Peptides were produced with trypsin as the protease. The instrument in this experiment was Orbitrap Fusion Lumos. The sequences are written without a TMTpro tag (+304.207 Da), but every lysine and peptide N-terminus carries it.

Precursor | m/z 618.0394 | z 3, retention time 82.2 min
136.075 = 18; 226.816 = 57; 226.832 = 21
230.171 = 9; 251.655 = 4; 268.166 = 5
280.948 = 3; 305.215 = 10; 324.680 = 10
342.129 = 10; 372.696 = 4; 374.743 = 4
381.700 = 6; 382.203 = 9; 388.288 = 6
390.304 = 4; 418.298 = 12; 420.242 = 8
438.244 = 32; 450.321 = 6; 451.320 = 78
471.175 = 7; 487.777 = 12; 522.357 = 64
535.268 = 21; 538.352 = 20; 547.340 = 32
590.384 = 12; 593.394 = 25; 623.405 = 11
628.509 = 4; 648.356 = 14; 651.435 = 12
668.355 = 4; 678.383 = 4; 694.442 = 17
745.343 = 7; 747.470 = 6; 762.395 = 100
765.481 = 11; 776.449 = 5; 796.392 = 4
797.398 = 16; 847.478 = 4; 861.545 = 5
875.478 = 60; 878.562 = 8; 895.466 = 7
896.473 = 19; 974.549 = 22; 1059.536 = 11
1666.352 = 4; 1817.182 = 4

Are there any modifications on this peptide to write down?
No, none to report.

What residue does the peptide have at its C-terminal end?
Lysine, K.

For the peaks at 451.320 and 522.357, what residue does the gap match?
With a residue mass of 71.037, alanine (A) matches the gap of 71.037.

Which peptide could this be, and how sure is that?
DDLNLVLATAAK
How sure: very high, 99%
Close rivals: none close

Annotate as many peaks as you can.
305.215 → cleaved tag
420.242 → b(1)
451.320 → y(1)
522.357 → y(2)
535.268 → b(2)
593.394 → y(3)
648.356 → b(3)
694.442 → y(4)
747.470 → y(5)-H2O
762.395 → b(4)
765.481 → y(5)
861.545 → y(6)-NH3
875.478 → b(5)
878.562 → y(6)
974.549 → b(6)

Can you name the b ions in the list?
b1, b2, b3, b4, b5 and b6.

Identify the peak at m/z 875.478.
m/z 875.478 is b(5): the first 5 residues (DDLNL), charge 1+.

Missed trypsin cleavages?
No.